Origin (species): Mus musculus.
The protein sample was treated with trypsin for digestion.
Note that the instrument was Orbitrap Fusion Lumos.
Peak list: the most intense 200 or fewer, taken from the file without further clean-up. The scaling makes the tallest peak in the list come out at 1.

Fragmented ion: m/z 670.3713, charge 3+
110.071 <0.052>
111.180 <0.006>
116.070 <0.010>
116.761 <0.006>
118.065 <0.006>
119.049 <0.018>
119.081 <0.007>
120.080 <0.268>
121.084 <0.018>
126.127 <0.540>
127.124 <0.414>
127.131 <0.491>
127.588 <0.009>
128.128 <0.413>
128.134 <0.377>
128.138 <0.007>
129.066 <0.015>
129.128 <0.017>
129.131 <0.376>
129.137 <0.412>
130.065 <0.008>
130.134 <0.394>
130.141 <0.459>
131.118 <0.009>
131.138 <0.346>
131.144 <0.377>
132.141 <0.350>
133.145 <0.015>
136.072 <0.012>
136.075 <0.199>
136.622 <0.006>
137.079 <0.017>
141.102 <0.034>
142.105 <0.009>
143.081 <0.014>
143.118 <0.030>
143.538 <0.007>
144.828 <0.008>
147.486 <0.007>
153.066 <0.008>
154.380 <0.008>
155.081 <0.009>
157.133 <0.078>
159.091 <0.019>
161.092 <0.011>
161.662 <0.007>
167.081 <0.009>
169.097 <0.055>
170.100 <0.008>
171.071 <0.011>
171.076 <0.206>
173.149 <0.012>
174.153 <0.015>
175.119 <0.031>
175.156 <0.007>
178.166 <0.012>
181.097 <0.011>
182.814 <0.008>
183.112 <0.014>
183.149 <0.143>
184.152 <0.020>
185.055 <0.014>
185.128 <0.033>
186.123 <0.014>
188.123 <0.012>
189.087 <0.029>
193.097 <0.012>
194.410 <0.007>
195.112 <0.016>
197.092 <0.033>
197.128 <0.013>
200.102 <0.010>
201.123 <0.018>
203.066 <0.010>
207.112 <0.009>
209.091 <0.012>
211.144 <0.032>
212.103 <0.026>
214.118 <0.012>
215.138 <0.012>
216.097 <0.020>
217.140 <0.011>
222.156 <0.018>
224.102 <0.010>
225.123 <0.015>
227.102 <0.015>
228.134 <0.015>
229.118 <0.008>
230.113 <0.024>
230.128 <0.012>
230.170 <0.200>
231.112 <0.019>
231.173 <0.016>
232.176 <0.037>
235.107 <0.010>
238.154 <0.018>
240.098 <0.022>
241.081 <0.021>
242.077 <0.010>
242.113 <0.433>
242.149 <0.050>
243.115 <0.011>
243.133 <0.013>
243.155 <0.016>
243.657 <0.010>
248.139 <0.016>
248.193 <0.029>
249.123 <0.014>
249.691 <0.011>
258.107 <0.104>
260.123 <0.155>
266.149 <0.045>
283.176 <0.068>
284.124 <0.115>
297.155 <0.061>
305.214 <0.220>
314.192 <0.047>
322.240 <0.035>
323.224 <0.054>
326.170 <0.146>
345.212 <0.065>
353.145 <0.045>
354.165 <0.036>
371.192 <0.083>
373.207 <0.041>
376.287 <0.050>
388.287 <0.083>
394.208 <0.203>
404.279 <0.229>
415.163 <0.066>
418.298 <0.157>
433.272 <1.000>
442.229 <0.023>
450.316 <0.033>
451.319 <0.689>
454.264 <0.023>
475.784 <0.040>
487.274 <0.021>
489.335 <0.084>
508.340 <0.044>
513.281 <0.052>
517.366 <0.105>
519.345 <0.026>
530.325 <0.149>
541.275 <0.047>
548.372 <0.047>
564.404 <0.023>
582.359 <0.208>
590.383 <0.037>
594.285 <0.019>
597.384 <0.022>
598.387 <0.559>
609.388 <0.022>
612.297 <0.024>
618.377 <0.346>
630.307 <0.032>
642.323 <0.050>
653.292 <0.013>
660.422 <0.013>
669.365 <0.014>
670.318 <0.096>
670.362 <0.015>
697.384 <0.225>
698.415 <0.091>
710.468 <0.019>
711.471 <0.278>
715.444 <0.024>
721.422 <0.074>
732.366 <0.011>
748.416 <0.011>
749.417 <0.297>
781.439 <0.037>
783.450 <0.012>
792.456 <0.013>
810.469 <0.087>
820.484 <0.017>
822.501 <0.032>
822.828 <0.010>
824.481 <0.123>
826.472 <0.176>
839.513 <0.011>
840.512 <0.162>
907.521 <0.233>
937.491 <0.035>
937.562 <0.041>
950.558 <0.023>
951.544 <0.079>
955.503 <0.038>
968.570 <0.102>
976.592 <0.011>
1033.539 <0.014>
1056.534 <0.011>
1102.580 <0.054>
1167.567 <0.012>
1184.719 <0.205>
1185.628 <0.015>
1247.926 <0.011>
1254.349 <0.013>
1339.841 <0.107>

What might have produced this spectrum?
* [TMTpro]-QPPAQFEPLDMK[TMTpro] - 99%

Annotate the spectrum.
b1+ 433.272, y1+ 451.319, reporter 126.127, reporter 127.131, reporter 130.141, reporter 127.124, reporter 128.128, reporter 129.137, reporter 130.134, reporter 128.134, reporter 131.144, reporter 129.131, reporter 132.141, reporter 131.138, immonium F 120.080, y5+ 907.521, y3+ 697.384, cleaved tag 305.214, y2+ 582.359, internal-PPAQ 394.208, b5+ 826.472, b2+ 530.325, internal-PLD 326.170, internal-PPAQFE 670.318, b4+ 698.415, y4+ 810.469, internal-PAQ 297.155, b7+ 1102.580, internal-PPAQF 541.275, internal-PPA 266.149, y5++ 454.264, immonium F M+1 121.084, reporter 129.128, reporter 133.145, y4-H2O+ 792.456, reporter 128.138

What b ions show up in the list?
b1, b2, b4, b5 and b7.